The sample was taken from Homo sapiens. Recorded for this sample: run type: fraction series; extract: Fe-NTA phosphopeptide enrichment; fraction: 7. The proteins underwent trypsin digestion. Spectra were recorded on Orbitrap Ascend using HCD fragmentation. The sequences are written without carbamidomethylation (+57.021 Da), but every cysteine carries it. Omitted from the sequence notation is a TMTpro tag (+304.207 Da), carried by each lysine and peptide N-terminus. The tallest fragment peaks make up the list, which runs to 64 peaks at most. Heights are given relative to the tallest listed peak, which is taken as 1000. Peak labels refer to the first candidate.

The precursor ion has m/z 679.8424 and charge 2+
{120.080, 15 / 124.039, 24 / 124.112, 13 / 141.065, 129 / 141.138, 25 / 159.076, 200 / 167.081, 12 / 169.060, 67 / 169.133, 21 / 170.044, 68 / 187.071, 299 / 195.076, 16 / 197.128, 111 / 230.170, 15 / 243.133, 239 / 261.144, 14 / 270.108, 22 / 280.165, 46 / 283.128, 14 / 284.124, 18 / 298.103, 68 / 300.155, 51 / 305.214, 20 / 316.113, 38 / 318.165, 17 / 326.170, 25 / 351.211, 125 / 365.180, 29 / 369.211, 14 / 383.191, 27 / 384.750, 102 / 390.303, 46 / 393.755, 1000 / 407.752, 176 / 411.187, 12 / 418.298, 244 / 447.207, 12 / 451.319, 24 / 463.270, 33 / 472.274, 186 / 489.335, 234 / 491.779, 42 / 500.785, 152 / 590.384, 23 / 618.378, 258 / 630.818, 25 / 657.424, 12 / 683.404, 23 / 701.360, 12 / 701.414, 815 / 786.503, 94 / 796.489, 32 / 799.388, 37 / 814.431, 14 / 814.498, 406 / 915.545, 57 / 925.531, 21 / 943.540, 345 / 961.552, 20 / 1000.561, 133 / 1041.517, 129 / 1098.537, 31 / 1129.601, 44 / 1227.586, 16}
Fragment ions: 261.144 (y2+), 318.165 (y3+), 447.207 (y4+), 418.298 (b1+), 489.335 (b2+), 618.378 (b3+), 799.388 (b4+), 1041.517 (b6+), 1098.537 (b7+), 1227.586 (b8+), 243.133 (y2-H2O+), 300.155 (y3-H2O+), 701.414 (b4-H3PO4+), 814.498 (b5-H3PO4+), 943.540 (b6-H3PO4+), 1000.561 (b7-H3PO4+), 1129.601 (b8-H3PO4+), 390.303 (a1+), 590.384 (a3+), 159.076 (int. EG-CO), 169.060 (int. EG-H2O), 187.071 (int. EG), 298.103 (int. EGE-H2O), 316.113 (int. EGE), 305.214 (whole tag)
Match: LAET[Phospho]LEGEL
ID confidence: very high, 99%
Other possibilities: none
Formula: C50[13C]7H97N10[15N]2O23P | Error: -0.0 ppm | Intensity explained: 57% | Organism: Homo sapiens | Observed mass: 1357.670 Da | Order taken from the database: none